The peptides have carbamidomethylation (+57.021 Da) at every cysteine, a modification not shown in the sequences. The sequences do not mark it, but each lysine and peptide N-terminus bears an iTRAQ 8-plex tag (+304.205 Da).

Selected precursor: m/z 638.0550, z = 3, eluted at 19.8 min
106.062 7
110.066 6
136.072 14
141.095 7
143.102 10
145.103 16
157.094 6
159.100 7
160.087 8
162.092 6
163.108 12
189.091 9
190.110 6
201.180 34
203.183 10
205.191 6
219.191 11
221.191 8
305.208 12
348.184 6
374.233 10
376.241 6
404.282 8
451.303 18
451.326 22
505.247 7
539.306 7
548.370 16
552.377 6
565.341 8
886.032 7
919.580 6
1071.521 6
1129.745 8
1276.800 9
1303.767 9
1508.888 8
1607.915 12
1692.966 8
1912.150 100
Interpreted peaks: y1 +K 451.326; y2 +P 548.370; y7 1129.745; y10 +YTD 1508.888; b1 +V 404.282
Proposed peptide: VYTDVNVLRPK
Match confidence: 0.90
Modifications: only the fixed ones | Matched intensity: 13% | Bonds covered: 4 of 10 | Observed mass: 1911.143 Da | Residues whose order the peaks leave open: Y2-D4, V5-R9

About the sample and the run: The sample was obtained from Arachis hypogaea. The sample: run type: fraction series; material: shell; extract: high-pH reversed-phase peptide fraction; itraq channels: mixed treatment conditions. The proteins were cleaved with trypsin. MS instrument: TripleTOF 5600.